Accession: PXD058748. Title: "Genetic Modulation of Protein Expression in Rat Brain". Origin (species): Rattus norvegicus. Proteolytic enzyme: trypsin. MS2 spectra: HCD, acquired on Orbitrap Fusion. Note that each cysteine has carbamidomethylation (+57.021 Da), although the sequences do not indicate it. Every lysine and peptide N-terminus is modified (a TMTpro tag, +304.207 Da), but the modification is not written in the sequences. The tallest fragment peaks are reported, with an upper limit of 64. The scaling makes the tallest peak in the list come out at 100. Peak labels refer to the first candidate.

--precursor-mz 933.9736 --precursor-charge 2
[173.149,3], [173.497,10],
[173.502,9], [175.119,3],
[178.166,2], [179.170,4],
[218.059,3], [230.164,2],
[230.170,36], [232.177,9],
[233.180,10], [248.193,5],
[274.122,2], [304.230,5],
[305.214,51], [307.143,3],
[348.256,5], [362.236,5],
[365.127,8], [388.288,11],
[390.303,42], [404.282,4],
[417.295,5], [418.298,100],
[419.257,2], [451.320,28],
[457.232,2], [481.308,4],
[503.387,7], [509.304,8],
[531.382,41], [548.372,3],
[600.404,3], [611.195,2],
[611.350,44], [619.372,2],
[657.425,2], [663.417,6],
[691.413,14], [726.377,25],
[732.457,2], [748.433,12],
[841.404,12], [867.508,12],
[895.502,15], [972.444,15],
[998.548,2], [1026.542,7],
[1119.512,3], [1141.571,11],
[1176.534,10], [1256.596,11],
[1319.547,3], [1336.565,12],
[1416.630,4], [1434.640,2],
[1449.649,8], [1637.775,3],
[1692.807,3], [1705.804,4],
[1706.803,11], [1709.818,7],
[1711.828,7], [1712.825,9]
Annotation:
| m/z | ion |
|---|---|
| 218.059 | int. CG |
| 274.122 | int. IC |
| 305.214 | intact tag |
| 365.127 | int. CGF |
| 390.303 | a1 |
| 418.298 | b1 |
| 451.320 | y1 |
| 503.387 | a2 |
| 531.382 | b2 |
| 611.350 | y2 |
| 663.417 | a3 |
| 691.413 | b3 |
| 726.377 | y3 |
| 748.433 | b4 |
| 841.404 | y4 |
| 867.508 | a5 |
| 895.502 | b5 |
| 972.444 | y5 |
| 998.548 | a6 |
| 1026.542 | b6 |
| 1119.512 | y6 |
| 1141.571 | b7 |
| 1176.534 | y7 |
| 1256.596 | b8 |
| 1319.547 | y8-NH3 |
| 1336.565 | y8 |
| 1416.630 | b9 |
| 1449.649 | y9 |
Proposed peptide: LICGFMDDCK, 99%
Formula: C68[13C]14H133N15[15N]4O23S3
Bond coverage: 9 of 9
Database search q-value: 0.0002
Protein match: Golgi apparatus protein 1 (Glg1, Q62638)
Species: Rattus norvegicus